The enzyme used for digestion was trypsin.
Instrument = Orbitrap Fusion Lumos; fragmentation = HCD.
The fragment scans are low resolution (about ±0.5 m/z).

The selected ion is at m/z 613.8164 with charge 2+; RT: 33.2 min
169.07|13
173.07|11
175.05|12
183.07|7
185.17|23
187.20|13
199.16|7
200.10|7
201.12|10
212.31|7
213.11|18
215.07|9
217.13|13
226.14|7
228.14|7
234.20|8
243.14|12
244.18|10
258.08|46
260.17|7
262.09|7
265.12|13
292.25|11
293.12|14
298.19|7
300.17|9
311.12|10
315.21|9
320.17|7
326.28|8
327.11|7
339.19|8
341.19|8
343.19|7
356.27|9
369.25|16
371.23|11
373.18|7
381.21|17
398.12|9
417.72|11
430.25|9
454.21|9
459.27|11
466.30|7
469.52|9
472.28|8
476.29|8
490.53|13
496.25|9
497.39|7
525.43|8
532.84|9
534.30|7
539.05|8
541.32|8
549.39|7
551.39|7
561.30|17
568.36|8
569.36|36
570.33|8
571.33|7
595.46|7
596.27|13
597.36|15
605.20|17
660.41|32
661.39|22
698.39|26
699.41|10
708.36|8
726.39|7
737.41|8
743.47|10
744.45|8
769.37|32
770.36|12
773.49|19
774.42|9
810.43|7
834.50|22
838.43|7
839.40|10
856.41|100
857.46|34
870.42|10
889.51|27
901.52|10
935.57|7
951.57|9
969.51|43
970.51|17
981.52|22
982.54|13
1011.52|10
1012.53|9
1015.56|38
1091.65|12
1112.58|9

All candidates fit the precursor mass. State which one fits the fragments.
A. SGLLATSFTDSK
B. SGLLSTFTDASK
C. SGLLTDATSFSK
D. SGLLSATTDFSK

Candidate D.

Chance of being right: 99%
Peaks accounted for:
y2 234.20
y3 381.21
y4 496.25
y5 597.36
y6 698.39
y7 769.37
y8 856.41
y9 969.51
b3 258.08
b4 371.23
y2-17 217.13
y8-18 838.43
y8-17 839.40
a4 343.19
a5 430.25
y6 13C 699.41
y7 13C 770.36
y8 13C 857.46
y9 13C 970.51